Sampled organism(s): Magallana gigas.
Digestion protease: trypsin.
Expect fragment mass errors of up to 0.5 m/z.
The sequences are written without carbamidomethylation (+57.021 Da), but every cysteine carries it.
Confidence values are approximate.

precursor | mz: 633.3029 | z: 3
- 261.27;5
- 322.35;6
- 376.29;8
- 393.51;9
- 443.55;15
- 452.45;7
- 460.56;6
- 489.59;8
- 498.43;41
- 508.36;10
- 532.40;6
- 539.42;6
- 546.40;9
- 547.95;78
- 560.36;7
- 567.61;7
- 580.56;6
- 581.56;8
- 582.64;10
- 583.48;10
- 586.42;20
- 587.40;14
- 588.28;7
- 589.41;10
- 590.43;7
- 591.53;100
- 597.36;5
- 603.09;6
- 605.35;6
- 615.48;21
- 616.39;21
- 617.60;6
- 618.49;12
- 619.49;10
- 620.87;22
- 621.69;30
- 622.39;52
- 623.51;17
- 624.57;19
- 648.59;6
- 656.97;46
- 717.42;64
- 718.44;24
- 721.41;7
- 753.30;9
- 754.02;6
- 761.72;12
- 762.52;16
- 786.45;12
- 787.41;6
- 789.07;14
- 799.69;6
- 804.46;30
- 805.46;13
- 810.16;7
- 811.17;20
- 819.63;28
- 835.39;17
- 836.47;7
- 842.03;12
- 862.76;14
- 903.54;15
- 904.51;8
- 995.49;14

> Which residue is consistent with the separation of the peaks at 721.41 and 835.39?
The difference is 113.98, which corresponds to asparagine (N), residue mass 114.04.

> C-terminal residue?
R (arginine).

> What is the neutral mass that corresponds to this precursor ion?
1896.887 Da = 3 × (m/z − 1.00728).

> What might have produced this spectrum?
1. IFDPIMSVCNVNDAFR | 0.99

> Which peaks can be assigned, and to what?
{"261.27": "b2", "322.35": "y2", "452.45": "b8²⁺", "498.43": "y8²⁺", "508.36": "y4", "532.40": "b9²⁺", "547.95": "y9²⁺", "586.42": "b5", "589.41": "b10²⁺", "591.53": "y10²⁺", "605.35": "y5-NH3", "622.39": "y5", "623.51": "y5 M+1", "656.97": "y11²⁺", "717.42": "b6", "718.44": "b6 M+1", "721.41": "y6", "786.45": "b7-H2O", "787.41": "b7-H2O M+1", "789.07": "b14²⁺", "804.46": "b7", "805.46": "b7 M+1", "819.63": "y14²⁺", "835.39": "y7", "836.47": "y7 M+1", "862.76": "b15²⁺", "903.54": "b8", "904.51": "b8 M+1", "995.49": "y8"}

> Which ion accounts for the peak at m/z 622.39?
At m/z 622.39: y5, corresponding to the last 5 residues (NDAFR), charge 1+.

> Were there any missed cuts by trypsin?
None.

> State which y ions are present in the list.
y2, y4, y5, y6, y7, y8, y9, y10, y11 and y14.

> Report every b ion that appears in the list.
b2, b5, b6, b7, b8, b9, b10, b14 and b15.